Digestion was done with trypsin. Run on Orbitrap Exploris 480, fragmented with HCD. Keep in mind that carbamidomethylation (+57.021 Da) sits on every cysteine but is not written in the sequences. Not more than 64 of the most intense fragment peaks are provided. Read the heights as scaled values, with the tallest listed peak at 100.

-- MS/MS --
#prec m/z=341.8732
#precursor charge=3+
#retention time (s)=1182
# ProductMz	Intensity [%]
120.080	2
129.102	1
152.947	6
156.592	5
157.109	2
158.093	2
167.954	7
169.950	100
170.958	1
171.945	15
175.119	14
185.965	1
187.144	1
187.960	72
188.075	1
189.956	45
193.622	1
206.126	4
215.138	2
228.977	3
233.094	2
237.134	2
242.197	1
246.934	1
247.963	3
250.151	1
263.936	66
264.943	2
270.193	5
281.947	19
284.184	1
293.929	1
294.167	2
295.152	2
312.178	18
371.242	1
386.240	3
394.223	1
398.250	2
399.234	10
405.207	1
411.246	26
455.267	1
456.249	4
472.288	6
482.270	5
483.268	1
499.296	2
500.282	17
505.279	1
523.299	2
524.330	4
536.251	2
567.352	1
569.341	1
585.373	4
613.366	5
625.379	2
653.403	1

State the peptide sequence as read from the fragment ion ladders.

The precursor at m/z 341.8732 with charge 3+ has a neutral mass of 1022.598 Da.

y ladder, read from the C-terminal end, beginning with water plus a proton (19.018):
y1 175.119: +156.101 = R
y2 312.178: +137.059 = H
y3 411.246: +99.068 = V
y4 524.330: +113.084 = L/I
y5 625.379: +101.049 = T
From the end of the y ladder to the whole peptide (MH+): 398.23 = an unassigned stretch

b ladder, starting at 1.007 for a proton, read from the N-terminus:
b2 270.193: +269.186 = a gap (could be L/I + R, in either order)
b3 399.234: +129.041 = possibly E
b4 500.282: +101.048 = T
b5 613.366: +113.084 = L/I
From the end of the b ladder to the whole peptide (MH+, less water): 392.23 = an unassigned stretch

Result: [269.186 Da][129.041 Da]TLVHR, incomplete where a mass is shown. Read L as L or I.

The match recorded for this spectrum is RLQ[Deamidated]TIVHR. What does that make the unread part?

RL weighs 269.185, for the gap of 269.186.
Q[Deamidated] weighs 129.043, for the gap of 129.041.
Peptide mass: 1022.599 Da (calculated).

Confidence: almost certain, 99%
Ion assignments: 175.12: y1; 312.18: y2; 156.59: y2++; 411.25: y3; 206.13: y3++; 524.33: y4; 625.38: y5; 270.19: b2; 399.23: b3; 500.28: b4; 613.37: b5; 157.11: y1-H2O; 158.09: y1-NH3; 294.17: y2-H2O; 295.15: y2-NH3; 394.22: y3-NH3; 482.27: b4-H2O; 242.20: a2; 371.24: a3; 472.29: a4; 585.37: a5